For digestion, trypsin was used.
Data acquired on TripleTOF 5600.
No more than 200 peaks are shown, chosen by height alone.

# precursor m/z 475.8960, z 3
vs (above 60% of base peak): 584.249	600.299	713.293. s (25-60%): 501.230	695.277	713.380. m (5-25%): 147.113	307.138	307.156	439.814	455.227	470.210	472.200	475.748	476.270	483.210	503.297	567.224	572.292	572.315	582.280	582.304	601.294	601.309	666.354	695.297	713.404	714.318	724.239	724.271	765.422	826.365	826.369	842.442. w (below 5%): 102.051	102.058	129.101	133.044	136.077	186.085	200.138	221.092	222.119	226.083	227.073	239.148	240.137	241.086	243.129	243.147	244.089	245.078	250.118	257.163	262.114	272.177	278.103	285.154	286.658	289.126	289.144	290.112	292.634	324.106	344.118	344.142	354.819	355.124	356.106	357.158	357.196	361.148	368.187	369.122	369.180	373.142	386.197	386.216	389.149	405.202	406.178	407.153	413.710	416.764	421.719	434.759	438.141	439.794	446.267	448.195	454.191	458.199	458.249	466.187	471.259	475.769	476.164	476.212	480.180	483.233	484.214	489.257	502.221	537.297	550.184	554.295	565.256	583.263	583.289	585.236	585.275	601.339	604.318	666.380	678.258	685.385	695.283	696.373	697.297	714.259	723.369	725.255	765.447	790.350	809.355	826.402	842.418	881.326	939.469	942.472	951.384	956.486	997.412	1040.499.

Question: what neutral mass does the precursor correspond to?
Taking the proton mass 1.00728 off the m/z and then multiplying by 3 gives 1424.666 Da.

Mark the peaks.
{"600.299": "b5", "713.293": "y5", "584.249": "y4", "501.230": "b4", "695.277": "y5-H2O", "713.380": "b6", "826.369": "y6", "470.210": "y3", "307.138": "y2", "567.224": "y4-NH3", "472.200": "internal QEDV", "582.280": "b5-H2O", "147.113": "y1", "386.197": "b3", "389.149": "internal ENY-H2O", "257.163": "b2", "240.137": "b2-NH3", "357.196": "b6^2", "407.153": "internal ENY", "421.719": "b7^2", "438.141": "internal NYC(cam)", "809.355": "y6-NH3", "583.263": "b5-NH3", "129.101": "y1-H2O", "842.418": "b7", "290.112": "y2-NH3", "368.187": "b3-H2O", "133.044": "Imm-C(cam)", "956.486": "b8", "369.180": "b3-NH3", "136.077": "Imm-Y", "685.385": "a6", "245.078": "internal ED", "239.148": "b2-H2O"}

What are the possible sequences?
- KQEDVLENYC(cam)K (prob. 99%)